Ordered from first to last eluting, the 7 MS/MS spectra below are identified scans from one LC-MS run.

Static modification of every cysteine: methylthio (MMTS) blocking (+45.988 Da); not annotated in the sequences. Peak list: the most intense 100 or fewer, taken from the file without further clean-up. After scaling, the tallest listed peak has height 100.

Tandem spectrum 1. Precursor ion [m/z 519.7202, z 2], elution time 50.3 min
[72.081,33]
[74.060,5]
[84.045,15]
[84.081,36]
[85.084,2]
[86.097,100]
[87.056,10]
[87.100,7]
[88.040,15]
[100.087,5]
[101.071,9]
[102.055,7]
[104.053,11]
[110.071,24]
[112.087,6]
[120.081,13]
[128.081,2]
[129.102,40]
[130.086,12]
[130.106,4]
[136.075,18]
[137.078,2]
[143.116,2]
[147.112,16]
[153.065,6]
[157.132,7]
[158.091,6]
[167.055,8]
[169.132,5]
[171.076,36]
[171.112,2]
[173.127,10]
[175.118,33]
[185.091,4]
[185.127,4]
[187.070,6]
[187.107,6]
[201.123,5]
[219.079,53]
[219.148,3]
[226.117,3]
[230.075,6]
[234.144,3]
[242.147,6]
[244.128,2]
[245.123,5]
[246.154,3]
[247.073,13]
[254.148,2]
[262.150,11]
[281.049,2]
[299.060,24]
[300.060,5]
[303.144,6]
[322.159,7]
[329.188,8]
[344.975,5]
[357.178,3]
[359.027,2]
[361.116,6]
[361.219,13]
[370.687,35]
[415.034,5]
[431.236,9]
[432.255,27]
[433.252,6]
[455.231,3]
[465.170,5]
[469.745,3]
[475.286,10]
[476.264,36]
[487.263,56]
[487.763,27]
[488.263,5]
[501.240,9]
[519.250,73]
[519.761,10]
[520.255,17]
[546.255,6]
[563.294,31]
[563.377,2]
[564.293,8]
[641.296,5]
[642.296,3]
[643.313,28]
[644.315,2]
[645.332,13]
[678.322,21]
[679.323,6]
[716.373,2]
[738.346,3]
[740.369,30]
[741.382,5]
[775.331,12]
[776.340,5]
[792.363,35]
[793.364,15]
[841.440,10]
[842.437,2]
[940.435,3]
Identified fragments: 175.118 = y1 +R | 262.150 = y2 +S | 361.219 = y3 +V | 432.255 = y4 +A | 563.294 = y5 +M | 678.322 = y6 +D | 792.363 = y7 +N | 247.073 = b2 +DM | 361.116 = b3 +N | 158.091 = y1-NH3 | 245.123 = y2-NH3 | 775.331 = y7-NH3 | 88.040 = a1 | 219.079 = a2 | 72.081 = Imm-V | 87.056 = Imm-N | 104.053 = Imm-M | 112.087 = Imm-R-NH3 | 564.293 = y5 isotope | 679.323 = y6 isotope | 776.340 = y7-NH3 isotope | 793.364 = y7 isotope
Call: DMNDMAVSR
Conf.: 99%
Other contenders: none close
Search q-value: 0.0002; Order not shown by the fragments: D1-M2

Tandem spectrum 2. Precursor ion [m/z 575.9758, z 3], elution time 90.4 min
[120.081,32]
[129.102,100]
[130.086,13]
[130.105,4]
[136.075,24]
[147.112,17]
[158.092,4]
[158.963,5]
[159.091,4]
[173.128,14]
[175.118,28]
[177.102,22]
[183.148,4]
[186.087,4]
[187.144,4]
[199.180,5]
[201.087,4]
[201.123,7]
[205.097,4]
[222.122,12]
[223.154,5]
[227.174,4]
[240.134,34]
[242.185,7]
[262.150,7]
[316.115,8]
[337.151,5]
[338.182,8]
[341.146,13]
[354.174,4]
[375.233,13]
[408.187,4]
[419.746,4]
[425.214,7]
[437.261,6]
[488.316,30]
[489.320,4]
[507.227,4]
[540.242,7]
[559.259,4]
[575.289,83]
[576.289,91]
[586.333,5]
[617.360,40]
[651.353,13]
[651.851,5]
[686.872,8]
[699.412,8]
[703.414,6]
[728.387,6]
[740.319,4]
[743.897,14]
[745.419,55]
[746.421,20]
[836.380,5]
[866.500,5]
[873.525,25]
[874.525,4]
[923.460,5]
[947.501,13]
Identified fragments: 175.118 = y1 +R | 262.150 = y2 +S | 375.233 = y3 +L | 488.316 = y4 +I | 617.360 = y5 +E | 745.419 = y6 +Q | 437.261 = y7²⁺ +K | 651.353 = y11²⁺ | 686.872 = y12²⁺ +A | 743.897 = y13²⁺ +N | 240.134 = b2 +(pyro)-QK | 354.174 = b3 +N | 425.214 = b4 +A | 540.242 = b5 +D | 740.319 = b7 +EA | 158.092 = y1-NH3 | 728.387 = y6-NH3 | 222.122 = b2-H2O | 337.151 = b3-NH3 | 408.187 = b4-NH3 | 836.380 = b8-NH3 | 173.128 = int LS-CO | 186.087 = int NA | 199.180 = int IL-CO | 201.087 = int EA | 201.123 = int LS | 227.174 = int IL | 242.185 = int LK | 316.115 = int ADE | 489.320 = y4 isotope | 651.851 = y11²⁺ isotope | 746.421 = y6 isotope
Call: (pyro)-QKNADEALKQEILSR
Conf.: 99%
Other contenders: none close
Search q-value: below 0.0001; Order not shown by the fragments: Q1-K2, E6-A7

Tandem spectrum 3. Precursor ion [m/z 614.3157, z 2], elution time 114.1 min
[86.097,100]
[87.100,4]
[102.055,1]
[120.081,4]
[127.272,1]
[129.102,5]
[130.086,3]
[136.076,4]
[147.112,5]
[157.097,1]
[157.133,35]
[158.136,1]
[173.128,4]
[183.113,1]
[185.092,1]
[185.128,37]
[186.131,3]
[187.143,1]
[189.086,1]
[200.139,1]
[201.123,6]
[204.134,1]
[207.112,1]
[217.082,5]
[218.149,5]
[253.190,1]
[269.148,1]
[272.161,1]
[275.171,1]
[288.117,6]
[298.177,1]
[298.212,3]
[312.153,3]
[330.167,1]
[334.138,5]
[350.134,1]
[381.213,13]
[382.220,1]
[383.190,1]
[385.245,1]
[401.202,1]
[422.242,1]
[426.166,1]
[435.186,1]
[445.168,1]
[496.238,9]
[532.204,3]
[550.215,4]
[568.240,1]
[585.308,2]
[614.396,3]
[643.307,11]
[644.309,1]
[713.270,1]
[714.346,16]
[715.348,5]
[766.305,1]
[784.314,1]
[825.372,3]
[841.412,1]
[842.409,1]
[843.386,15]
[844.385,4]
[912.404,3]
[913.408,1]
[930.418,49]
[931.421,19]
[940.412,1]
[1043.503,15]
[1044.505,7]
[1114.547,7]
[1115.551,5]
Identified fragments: 147.112 = y1 +K | 218.149 = y2 +A | 381.213 = y3 +Y | 496.238 = y4 +D | 643.307 = y5 +F | 714.346 = y6 +A | 843.386 = y7 +E | 930.418 = y8 +S | 1043.503 = y9 +I | 1114.547 = y10 +A | 185.128 = b2 +LA | 298.212 = b3 +I | 385.245 = b4 +S | 129.102 = y1-H2O | 130.086 = y1-NH3 | 200.139 = y2-H2O | 201.123 = y2-NH3 | 825.372 = y7-H2O | 912.404 = y8-H2O | 157.133 = a2 | 189.086 = int SE-CO | 217.082 = int SE | 272.161 = int AIS | 288.117 = int SEA | 312.153 = int ISE-H2O | 330.167 = int ISE | 334.138 = int AFD | 350.134 = int DYA | 401.202 = int AISE | 426.166 = int FDY | 435.186 = int SEAF | 86.097 = Imm-L/I | 102.055 = Imm-E | 120.081 = Imm-F | 136.076 = Imm-Y | 87.100 = Imm-L/I isotope | 158.136 = a2 isotope | 186.131 = b2 isotope | 382.220 = y3 isotope | 644.309 = y5 isotope | 715.348 = y6 isotope | 844.385 = y7 isotope | 913.408 = y8-H2O isotope | 931.421 = y8 isotope | 1044.505 = y9 isotope | 1115.551 = y10 isotope
Call: LAISEAFDYAK
Conf.: 99%
Other contenders: none close
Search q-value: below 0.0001; Order not shown by the fragments: none

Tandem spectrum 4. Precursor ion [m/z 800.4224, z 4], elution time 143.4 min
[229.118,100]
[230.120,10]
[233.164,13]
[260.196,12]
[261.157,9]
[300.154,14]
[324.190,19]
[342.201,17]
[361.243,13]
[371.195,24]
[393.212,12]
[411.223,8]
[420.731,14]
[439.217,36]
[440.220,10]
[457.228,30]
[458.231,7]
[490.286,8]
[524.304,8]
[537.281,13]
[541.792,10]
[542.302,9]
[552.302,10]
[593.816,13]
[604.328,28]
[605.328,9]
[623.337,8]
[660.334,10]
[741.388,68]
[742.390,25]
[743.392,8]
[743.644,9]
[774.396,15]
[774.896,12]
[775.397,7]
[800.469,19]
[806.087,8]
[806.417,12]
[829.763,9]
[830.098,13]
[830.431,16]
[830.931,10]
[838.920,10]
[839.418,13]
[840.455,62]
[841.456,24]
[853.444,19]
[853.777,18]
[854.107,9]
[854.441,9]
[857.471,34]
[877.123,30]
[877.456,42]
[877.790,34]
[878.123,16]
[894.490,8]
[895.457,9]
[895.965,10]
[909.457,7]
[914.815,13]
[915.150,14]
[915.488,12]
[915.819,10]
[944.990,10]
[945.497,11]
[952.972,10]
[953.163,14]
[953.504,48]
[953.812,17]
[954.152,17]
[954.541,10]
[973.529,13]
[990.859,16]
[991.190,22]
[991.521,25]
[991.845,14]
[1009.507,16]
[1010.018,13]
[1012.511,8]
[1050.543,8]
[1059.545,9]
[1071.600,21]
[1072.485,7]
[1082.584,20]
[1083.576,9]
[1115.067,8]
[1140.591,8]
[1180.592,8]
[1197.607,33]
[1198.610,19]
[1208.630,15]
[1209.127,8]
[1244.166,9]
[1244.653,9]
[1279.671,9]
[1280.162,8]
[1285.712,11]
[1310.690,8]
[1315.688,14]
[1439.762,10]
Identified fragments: 260.196 = y2 +IK | 361.243 = y3 +T | 490.286 = y4 +E | 604.328 = y5 +N | 741.388 = y6 +H | 371.195 = y6²⁺ | 840.455 = y7 +V | 420.731 = y7²⁺ | 1082.584 = y9 +EI | 541.792 = y9²⁺ | 1197.607 = y10 +D | 1310.690 = y11 +L | 1012.511 = y18²⁺ | 1208.630 = y21²⁺ +HVR | 806.087 = y21³⁺ | 829.763 = y22³⁺ +A | 1279.671 = y23²⁺ +A | 853.444 = y23³⁺ | 877.123 = y24³⁺ +A | 914.815 = y25³⁺ +I | 953.163 = y26³⁺ +D | 990.859 = y27³⁺ +L | 743.392 = y27⁴⁺ | 229.118 = b2 +EV | 342.201 = b3 +L | 457.228 = b4 +D | 944.990 = b18²⁺ | 1180.592 = y10-NH3 | 324.190 = b3-H2O | 439.217 = b4-H2O | 552.302 = b5-H2O | 623.337 = b6-H2O | 300.154 = int DIA | 230.120 = b2 isotope | 440.220 = b4-H2O isotope | 458.231 = b4 isotope | 605.328 = y5 isotope | 742.390 = y6 isotope | 743.644 = y27⁴⁺ isotope | 806.417 = y21³⁺ isotope | 830.098 = y22³⁺ isotope | 830.431 = y22³⁺ 2nd isotope | 841.456 = y7 isotope | 853.777 = y23³⁺ isotope | 854.107 = y23³⁺ 2nd isotope | 854.441 = y23³⁺ 3rd isotope | 877.456 = y24³⁺ isotope | 877.790 = y24³⁺ 2nd isotope | 878.123 = y24³⁺ 3rd isotope | 915.150 = y25³⁺ isotope | 915.488 = y25³⁺ 2nd isotope | 915.819 = y25³⁺ 3rd isotope | 945.497 = b18²⁺ isotope | 991.190 = y27³⁺ isotope | 991.521 = y27³⁺ 2nd isotope | 1198.610 = y10 isotope | 1209.127 = y21²⁺ isotope | 1280.162 = y23²⁺ isotope
Call: EVLDIAAAHVRPGITTDELDEIVHNETIK
Conf.: 99%
Other contenders: none close
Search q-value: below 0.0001; Order not shown by the fragments: E1-V2, H9-R11, P12-E18, E21-I22, I28-K29

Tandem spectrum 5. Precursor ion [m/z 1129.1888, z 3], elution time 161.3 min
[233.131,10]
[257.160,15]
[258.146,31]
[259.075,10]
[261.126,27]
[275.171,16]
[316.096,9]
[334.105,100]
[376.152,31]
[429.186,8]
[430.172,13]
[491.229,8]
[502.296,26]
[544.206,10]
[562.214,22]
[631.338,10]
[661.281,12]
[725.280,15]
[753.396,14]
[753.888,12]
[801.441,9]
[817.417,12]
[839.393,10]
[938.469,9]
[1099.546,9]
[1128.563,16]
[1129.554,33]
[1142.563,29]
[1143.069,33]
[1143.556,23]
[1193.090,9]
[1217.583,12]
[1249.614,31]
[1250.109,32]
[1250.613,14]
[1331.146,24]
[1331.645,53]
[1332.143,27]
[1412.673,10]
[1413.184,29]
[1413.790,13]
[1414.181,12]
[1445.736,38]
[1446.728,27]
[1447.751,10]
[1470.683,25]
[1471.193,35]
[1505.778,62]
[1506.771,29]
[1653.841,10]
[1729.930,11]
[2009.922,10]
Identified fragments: 275.171 = y2 +QK | 502.296 = y4 +NI | 631.338 = y5 +E | 817.417 = y6 +W | 1445.736 = y12 | 1142.563 = y19²⁺ | 1249.614 = y21²⁺ +DV | 1331.146 = y22²⁺ +Y | 1412.673 = y23²⁺ +Y | 334.105 = b3 +GEM(ox) | 562.214 = b5 +LD | 725.280 = b6 +Y | 257.160 = y2-H2O | 258.146 = y2-NH3 | 1331.645 = y11-NH3 | 316.096 = b3-H2O | 544.206 = b5-H2O | 661.281 = b6-CH4SO | 233.131 = int M(ox)L-CO | 261.126 = int M(ox)L | 376.152 = int M(ox)LD | 430.172 = int WEN | 1143.069 = y19²⁺ isotope | 1250.109 = y21²⁺ isotope | 1250.613 = y21²⁺ 2nd isotope | 1413.184 = y23²⁺ isotope | 1446.728 = y12 isotope
Call: GEM(ox)LDYYDVSGCYILRPPSYAIWENIQK
Conf.: 90%
Other contenders: none close
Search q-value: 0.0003; Order not shown by the fragments: G1-M3, L4-D5, D8-V9, S10-R16, P17-I22, N25-I26, Q27-K28

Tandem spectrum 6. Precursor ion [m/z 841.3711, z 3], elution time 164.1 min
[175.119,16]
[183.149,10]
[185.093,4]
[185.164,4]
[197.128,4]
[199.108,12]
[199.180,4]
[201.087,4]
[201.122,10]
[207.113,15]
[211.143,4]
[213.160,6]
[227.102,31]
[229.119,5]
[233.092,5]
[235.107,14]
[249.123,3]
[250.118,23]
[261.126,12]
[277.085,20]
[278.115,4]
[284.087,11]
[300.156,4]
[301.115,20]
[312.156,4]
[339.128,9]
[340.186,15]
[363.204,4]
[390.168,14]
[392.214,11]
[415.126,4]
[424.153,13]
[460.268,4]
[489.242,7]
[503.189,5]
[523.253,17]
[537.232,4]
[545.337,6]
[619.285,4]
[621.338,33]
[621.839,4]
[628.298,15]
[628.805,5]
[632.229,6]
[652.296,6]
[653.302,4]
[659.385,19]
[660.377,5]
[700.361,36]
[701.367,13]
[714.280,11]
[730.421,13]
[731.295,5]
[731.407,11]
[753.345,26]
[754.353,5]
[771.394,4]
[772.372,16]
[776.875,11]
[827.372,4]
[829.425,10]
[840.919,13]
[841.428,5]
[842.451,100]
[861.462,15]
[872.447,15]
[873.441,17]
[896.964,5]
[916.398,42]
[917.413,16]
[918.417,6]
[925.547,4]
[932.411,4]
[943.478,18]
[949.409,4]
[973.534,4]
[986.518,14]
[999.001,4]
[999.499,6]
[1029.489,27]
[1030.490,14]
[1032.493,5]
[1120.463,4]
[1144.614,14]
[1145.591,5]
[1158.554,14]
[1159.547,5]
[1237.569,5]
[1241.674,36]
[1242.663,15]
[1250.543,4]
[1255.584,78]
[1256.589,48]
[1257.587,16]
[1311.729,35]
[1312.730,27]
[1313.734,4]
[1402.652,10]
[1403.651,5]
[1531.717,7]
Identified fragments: 392.214 = y4 | 523.253 = y5 +M | 652.296 = y6 +E | 753.345 = y7 +T | 916.398 = y8 +Y | 1029.489 = y9 +L | 1255.584 = y11 +PE | 628.298 = y11²⁺ | 1402.652 = y12 +F | 1531.717 = y13 +E | 301.115 = b3 +GNE | 503.189 = b5 +MA | 632.229 = b6 +E | 731.295 = b7 +V | 1120.463 = b10 +LM(ox)E | 1237.569 = y11-H2O | 619.285 = y11-H2O²⁺ | 284.087 = b3-NH3 | 415.126 = b4-NH3 | 714.280 = b7-NH3 | 827.372 = b8-NH3 | 300.156 = int AEV | 340.186 = int PEL | 390.168 = int LM(ox)E | 424.153 = int M(ox)EF | 628.805 = y11²⁺ isotope | 653.302 = y6 isotope | 754.353 = y7 isotope | 1030.490 = y9 isotope | 1256.589 = y11 isotope | 1257.587 = y11 2nd isotope | 1403.651 = y12 isotope
Call: GNEMAEVLM(ox)EFPELYTEMSGTK
Conf.: 90%
Other contenders: none close
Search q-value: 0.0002; Order not shown by the fragments: G1-E3, M4-A5, L8-M9, P12-E13, S19-K22
Another precursor seems to contribute: SFAPGFIFTTTLPPSVMAGATAAIR, 3+, precursor 842.12. Ions: 175.119 = y1 | 235.107 = b2 | 659.385 = y7 | 730.421 = y8 | 861.462 = y9 | 1144.614 = y12

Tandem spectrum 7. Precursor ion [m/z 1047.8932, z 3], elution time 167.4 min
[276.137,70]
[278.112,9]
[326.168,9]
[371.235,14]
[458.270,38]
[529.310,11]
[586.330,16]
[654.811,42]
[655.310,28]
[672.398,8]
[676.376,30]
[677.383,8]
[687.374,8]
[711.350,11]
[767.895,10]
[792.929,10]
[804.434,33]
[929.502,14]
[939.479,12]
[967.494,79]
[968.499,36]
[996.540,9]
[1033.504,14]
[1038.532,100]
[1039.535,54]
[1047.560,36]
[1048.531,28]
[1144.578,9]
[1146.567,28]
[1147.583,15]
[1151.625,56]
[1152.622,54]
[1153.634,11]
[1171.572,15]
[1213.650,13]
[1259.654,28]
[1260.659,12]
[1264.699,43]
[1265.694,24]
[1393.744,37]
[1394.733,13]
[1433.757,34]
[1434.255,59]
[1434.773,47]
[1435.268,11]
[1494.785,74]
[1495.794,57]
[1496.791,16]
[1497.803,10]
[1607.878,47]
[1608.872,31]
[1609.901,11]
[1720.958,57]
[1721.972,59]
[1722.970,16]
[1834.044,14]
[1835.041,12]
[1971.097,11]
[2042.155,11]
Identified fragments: 371.235 = y3 +PVR | 458.270 = y4 +S | 529.310 = y5 +A | 676.376 = y6 +F | 804.434 = y7 +Q | 967.494 = y8 +Y | 1038.532 = y9 +A | 1151.625 = y10 +L | 1264.699 = y11 +L | 1393.744 = y12 +E | 1494.785 = y13 +T | 1607.878 = y14 +L | 1720.958 = y15 +L | 1834.044 = y16 +I | 1971.097 = y17 +H | 2042.155 = y18 +A | 1433.757 = y25²⁺ | 276.137 = b2 +M(ox)K | 1171.572 = b10 | 654.811 = b11²⁺ +H | 711.350 = b12²⁺ +I | 767.895 = b13²⁺ +L | 939.479 = b16²⁺ +LTE | 326.168 = int PEV | 655.310 = b11²⁺ isotope | 677.383 = y6 isotope | 968.499 = y8 isotope | 1039.535 = y9 isotope | 1152.622 = y10 isotope | 1153.634 = y10 2nd isotope | 1265.694 = y11 isotope | 1434.255 = y25²⁺ isotope | 1495.794 = y13 isotope | 1496.791 = y13 2nd isotope | 1497.803 = y13 3rd isotope | 1608.872 = y14 isotope | 1721.972 = y15 isotope | 1722.970 = y15 2nd isotope | 1835.041 = y16 isotope
Call: M(ox)KPEVEQELAHILLTELLAYQFASPVR
Conf.: 99%
Other contenders: none close
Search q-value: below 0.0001; Order not shown by the fragments: M1-K2, P3-L9, P25-R27

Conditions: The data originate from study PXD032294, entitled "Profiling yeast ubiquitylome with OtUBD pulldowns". The biological source of the sample is Saccharomyces cerevisiae. Sample conditions: material: whole cell lysate, affinity pulldown eluate; medium: YPD; time: mid-exponential phase. Digestion was done with trypsin. Acquisition instrument: Q Exactive.